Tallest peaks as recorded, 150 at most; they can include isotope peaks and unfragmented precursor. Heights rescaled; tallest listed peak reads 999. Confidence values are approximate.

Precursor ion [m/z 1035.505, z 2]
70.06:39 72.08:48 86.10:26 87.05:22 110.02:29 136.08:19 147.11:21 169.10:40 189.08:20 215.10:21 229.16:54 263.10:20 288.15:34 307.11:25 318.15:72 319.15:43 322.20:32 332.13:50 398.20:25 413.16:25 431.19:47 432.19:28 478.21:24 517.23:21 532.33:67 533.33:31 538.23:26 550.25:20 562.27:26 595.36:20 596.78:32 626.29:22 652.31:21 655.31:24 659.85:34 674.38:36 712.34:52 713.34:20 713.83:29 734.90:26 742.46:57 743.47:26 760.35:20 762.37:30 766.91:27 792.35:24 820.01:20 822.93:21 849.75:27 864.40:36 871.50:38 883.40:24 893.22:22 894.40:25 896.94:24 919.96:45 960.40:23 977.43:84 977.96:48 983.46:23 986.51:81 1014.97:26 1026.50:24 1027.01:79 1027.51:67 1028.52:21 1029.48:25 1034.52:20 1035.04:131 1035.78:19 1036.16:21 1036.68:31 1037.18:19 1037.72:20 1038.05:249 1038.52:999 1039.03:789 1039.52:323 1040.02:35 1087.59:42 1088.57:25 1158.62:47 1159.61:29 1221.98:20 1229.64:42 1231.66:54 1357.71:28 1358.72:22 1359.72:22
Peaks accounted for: 532.33 = y4, 742.46 = y6, 871.50 = y7, 986.51 = y8, 1087.59 = y9, 1158.62 = y10, 1229.64 = y11, 1357.71 = y12, 263.10 = b2, 550.25 = b5, 983.46 = b9, 332.13 = b3-H2O, 431.19 = b4-H2O, 894.40 = b8-H2O, 1026.50 = precursor-H2O++, 1027.01 = precursor-NH3++, 288.15 = int SVT, 70.06 = imm P, 72.08 = imm V, 86.10 = imm L/I, 136.08 = imm Y, 432.19 = b4-H2O isotope, 533.33 = y4 isotope, 743.47 = y6 isotope, 1027.51 = precursor-NH3++ isotope, 1358.72 = y12 isotope, 1359.72 = y12 2nd isotope
Proposed sequence: DFSVTYQAATDEPLPLFR
Confidence: 0.99
Next best: nothing close
Chemical formula: C95H140N22O30
Monoisotopic mass: 2069.0106 Da
Intensity explained: 20%
Backbone bonds with an ion: 10 of 17
Protein match: DUF934 domain-containing protein (PP_2370, Q88KC0)
Protein positions: 145-162

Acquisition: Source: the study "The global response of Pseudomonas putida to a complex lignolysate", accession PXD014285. The material is from Pseudomonas putida KT2440. The sample: strain: KT2440; material: cell pellet; time: 10 hours. Digestion: trypsin. Instrument = 6550 iFunnel Q-TOF LC/MS.